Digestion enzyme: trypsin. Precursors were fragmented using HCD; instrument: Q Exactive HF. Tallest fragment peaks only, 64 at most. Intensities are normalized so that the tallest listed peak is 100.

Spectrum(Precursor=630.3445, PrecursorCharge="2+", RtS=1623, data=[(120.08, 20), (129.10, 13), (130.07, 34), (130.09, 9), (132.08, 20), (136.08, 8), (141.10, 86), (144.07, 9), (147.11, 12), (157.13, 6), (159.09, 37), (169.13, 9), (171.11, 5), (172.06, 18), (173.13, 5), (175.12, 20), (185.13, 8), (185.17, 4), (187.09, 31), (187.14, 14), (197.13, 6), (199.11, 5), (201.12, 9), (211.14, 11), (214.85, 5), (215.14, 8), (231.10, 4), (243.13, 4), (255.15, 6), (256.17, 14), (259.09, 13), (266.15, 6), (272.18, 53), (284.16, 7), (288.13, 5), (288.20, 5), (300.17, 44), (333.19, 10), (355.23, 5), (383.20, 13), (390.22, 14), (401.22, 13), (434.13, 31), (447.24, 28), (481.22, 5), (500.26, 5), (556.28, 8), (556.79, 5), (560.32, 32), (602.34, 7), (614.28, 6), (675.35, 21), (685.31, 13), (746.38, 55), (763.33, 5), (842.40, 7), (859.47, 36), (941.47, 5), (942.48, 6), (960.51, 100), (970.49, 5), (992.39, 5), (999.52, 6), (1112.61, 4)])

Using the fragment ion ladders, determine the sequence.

The 2+ precursor at m/z 630.3445 corresponds to a neutral mass of 1258.674 Da.

Take water plus a proton (19.018) as the start and read the y series from the C-terminus:
y1 147.11: +128.09 = K
y2 333.19: +186.08 = W
y3 390.22: +57.03 = G
y4 447.24: +57.02 = G
y5 560.32: +113.08 = L/I
y6 675.35: +115.03 = D
y7 746.38: +71.03 = A
y8 859.47: +113.09 = L/I
y9 960.51: +101.04 = T
Delta (MH+ - last y): 299.17 = maybe L/I + W; order not shown

Reading from the N-terminal end, the b series starts at a proton (1.007):
b2 300.17: +299.16 = maybe L/I + W; order not shown
b3 401.22: +101.05 = T

That gives (299.16 Da)TLADLGGWK; these steps do not settle the rest. Leu and Ile weigh the same, so both are written L.

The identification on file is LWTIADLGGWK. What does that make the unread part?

Gap 299.16 -> LW (299.163)
Total: 1258.671 Da calculated, 1258.674 Da from the precursor.

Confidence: very high
Matched peaks: 147.11: y1, 333.19: y2, 390.22: y3, 447.24: y4, 560.32: y5, 675.35: y6, 746.38: y7, 859.47: y8, 960.51: y9, 300.17: b2, 401.22: b3, 129.10: y1-H2O, 130.09: y1-NH3, 383.20: b3-H2O, 272.18: a2, 157.13: internal IA-CO, 171.11: internal LG, 185.13: internal IA, 187.14: internal TI-CO, 197.13: internal TI-H2O, 215.14: internal TI, 288.13: internal WT, 159.09: imm(W)